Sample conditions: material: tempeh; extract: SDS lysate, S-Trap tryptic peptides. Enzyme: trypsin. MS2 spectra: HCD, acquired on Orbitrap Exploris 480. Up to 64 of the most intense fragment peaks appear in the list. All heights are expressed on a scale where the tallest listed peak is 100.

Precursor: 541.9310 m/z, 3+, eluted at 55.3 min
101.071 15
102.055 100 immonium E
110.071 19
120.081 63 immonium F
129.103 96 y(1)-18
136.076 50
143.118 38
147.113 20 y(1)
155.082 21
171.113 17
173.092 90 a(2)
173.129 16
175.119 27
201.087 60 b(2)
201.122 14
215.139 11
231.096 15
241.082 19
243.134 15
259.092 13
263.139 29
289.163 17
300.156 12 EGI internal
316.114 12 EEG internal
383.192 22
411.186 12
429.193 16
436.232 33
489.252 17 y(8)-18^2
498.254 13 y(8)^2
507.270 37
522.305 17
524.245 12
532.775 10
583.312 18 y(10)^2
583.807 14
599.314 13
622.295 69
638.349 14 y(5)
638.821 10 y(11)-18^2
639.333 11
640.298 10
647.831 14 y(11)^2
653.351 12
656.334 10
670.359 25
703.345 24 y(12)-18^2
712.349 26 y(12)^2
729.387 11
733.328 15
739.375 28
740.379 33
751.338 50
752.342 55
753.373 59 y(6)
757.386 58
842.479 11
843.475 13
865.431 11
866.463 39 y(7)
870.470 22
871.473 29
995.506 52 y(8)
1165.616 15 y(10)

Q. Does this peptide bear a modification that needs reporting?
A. No, none to report.

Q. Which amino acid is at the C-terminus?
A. Lysine, written K.

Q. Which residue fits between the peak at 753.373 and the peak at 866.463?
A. Spacing 113.090 -> leucine or isoleucine (L/I), residue mass 113.084.

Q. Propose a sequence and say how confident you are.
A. AEEEGIEIDESKFK (firm)